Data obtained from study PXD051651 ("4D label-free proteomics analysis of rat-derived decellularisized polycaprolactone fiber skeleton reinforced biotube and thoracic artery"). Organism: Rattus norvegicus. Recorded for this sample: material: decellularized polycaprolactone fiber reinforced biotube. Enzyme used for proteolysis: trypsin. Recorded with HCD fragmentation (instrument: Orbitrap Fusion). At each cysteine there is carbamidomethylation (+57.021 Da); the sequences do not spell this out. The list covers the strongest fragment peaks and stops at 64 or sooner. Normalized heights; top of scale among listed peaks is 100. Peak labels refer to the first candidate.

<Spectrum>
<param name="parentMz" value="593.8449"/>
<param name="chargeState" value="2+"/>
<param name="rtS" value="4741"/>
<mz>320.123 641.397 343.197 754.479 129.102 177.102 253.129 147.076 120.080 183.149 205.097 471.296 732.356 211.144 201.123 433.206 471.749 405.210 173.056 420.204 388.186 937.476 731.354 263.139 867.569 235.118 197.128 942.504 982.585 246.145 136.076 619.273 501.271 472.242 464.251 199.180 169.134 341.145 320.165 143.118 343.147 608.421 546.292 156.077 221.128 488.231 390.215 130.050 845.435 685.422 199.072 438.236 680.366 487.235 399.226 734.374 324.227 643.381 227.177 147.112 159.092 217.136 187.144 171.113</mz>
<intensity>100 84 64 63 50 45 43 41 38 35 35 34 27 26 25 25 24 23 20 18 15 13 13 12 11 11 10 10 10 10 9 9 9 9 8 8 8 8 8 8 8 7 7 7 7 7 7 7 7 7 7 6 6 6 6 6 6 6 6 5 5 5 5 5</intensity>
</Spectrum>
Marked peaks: 120.080 is immonium F, 130.050 is y1-17, 143.118 is LG-28 internal, 147.076 is y1, 169.134 is PV-28 internal, 171.113 is LG internal, 177.102 is a2, 197.128 is PV internal, 199.180 is IL-28 internal, 205.097 is b2, 227.177 is IL internal, 246.145 is y2, 320.123 is b3, 343.197 is y3, 399.226 is DILG internal, 405.210 is a4, 433.206 is b4, 471.296 is y4, 546.292 is b5, 641.397 is y6, 754.479 is y7, 867.569 is y8, 982.585 is y9
Peptide candidates:
1) GFDILGIKPVQ (confidence 0.99)
Calculated monoisotopic mass: 1185.6758 Da
Matched intensity: 55%
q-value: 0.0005
Species: Rattus norvegicus
Observed mass: 1185.675 Da
Peptide ends: one end was not made by the enzyme